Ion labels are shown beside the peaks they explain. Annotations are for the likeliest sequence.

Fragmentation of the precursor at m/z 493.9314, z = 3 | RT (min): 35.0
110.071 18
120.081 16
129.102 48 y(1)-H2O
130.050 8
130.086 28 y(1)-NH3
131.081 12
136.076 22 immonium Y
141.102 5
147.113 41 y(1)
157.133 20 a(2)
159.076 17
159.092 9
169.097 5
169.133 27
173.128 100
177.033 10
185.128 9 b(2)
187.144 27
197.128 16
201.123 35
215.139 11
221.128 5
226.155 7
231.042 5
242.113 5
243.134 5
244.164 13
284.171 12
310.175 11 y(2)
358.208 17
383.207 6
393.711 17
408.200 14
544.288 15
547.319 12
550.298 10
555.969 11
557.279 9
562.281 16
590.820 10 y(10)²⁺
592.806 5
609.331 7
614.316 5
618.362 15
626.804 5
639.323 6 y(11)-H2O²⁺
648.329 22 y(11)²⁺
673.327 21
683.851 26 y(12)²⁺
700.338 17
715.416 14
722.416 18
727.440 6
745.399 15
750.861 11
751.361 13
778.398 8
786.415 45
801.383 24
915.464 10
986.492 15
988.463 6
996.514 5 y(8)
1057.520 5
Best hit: IADAIENRSTVYK 0.99
Elemental formula: C64H106N18O22
Calculated monoisotopic mass: 1478.7729 Da
Protein match: Guanine nucleotide-binding protein-like 3-like protein (Gnl3l, Q6PGG6)
Location: 464-476
Taxon: Mus musculus
Neutral mass: 1478.772 Da

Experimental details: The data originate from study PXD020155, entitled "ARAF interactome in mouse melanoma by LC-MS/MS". Taxonomy: Mus musculus. Experimental condition: strain: NRAS-mutated mouse melanoma cells; material: cultured melanoma cells; medium: HAM F-12 with 10% fetal bovine serum; extract: anti-ARAF immunoprecipitation, on-bead tryptic digest. Protein digestion was performed with trypsin. The mass spectrometer used was Q Exactive HF-X, with HCD as the fragmentation method.